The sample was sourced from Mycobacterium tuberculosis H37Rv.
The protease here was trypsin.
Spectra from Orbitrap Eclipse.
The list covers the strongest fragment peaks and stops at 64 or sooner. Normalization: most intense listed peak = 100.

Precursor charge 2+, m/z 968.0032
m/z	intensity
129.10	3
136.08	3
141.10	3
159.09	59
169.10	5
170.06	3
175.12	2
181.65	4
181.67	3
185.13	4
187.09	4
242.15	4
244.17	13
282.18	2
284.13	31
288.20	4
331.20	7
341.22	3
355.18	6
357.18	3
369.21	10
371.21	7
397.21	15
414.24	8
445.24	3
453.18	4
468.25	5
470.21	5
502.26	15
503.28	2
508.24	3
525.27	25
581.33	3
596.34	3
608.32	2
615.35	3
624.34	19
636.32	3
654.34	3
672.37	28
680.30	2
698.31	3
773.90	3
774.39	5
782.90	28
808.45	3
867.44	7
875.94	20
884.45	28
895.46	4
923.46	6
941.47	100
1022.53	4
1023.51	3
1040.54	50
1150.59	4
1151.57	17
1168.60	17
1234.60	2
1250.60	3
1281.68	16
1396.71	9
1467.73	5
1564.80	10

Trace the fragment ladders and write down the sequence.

Precursor record: m/z 968.0032 | charge 2+ | neutral mass 1933.992 Da.

From the C-terminus, the y series, with water plus one proton (19.018) as its origin:
y2 244.17: +225.15 = tentatively K + P, order unknown
y3 331.20: +87.03 = S
y4 445.24: +114.04 = N
y5 502.26: +57.02 = G
y6 615.35: +113.09 = L/I
y7 672.37: +57.02 = G
y9 884.45: +212.08 = tentatively D + P, order unknown
y10 941.47: +57.02 = G
y11 1040.54: +99.07 = V
y12 1168.60: +128.06 = Q
y13 1281.68: +113.08 = L/I
y14 1396.71: +115.03 = D
y15 1467.73: +71.02 = A
y16 1564.80: +97.07 = P
Remainder from the last y ion to MH+: 370.20 = residues left unassigned

b ions read from the N-terminal end; the starting point is a proton (1.007):
b2 185.13: +184.12 = tentatively A + L/I, order unknown
b3 371.21: +186.08 = W
b ion 895.46: +524.25 = residues left unassigned

So far the sequence reads <gap 184.12>WPADLQVG<gap 212.08>GLGNS<gap 225.15>, with masses in place of the unread parts. Leu and Ile weigh the same, so both are written L.

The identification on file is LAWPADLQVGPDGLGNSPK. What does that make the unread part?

184.12 Da is LA, whose residues add up to 184.121.
212.08 Da is PD, whose residues add up to 212.080.
225.15 Da is PK, whose residues add up to 225.148.
Calculated mass 1933.990 Da; observed 1933.992 Da.

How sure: almost certain
Fragment assignments:
y10 941.47
imm W 159.09
y11 1040.54
internal PAD 284.13
y7 672.37
y16(2+) 782.90
y9 884.45
internal PADLQ 525.27
y17(2+) 875.94
internal PADLQV 624.34
y12-NH3 1151.57
y12 1168.60
y13 1281.68
internal PADL 397.21
y5 502.26
y2 244.17
y16 1564.80
y14 1396.71
b3 371.21
y3 331.20
y10-H2O 923.46
internal AWP 355.18
y16-NH3(2+) 774.39
y15 1467.73
internal WPAD 470.21
internal PA 169.10
b2 185.13
internal LQ 242.15
y12-H2O 1150.59
b8 895.46
y11-H2O 1022.53
b6-H2O 636.32
y4 445.24
internal DLQ 357.18
internal LQV 341.22
y16-H2O(2+) 773.90
y11-NH3 1023.51
y1-H2O 129.10
internal PA-CO 141.10
y6 615.35